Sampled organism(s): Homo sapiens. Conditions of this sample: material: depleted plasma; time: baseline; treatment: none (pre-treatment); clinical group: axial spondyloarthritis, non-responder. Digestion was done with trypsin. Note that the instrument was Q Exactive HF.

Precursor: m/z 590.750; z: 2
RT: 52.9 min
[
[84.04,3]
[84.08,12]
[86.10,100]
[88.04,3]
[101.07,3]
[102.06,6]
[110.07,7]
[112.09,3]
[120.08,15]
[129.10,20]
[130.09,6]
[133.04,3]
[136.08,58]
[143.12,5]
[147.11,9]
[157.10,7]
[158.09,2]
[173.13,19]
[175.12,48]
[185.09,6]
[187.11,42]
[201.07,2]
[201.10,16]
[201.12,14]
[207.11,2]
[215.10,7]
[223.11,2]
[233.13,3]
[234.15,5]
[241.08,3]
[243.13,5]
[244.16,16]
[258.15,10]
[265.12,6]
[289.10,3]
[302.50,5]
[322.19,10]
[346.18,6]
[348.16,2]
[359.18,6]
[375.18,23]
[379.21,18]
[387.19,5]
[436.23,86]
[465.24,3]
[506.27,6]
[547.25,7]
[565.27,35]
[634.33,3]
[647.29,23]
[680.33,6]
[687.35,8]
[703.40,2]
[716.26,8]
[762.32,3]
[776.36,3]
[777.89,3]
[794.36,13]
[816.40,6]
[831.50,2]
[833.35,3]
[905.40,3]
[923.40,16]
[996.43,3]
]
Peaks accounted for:
175.12,y1
647.29,y5
762.32,y6
833.35,y7
996.43,y8
185.09,b2
348.16,b3
158.09,y1-NH3
157.10,a2
88.04,immonium D
112.09,immonium R-NH3
133.04,immonium C(cam)
136.08,immonium Y
Suggested sequence: SPYADPNTC[+57.0215]R
Conf.: 25%
Other possibilities: none found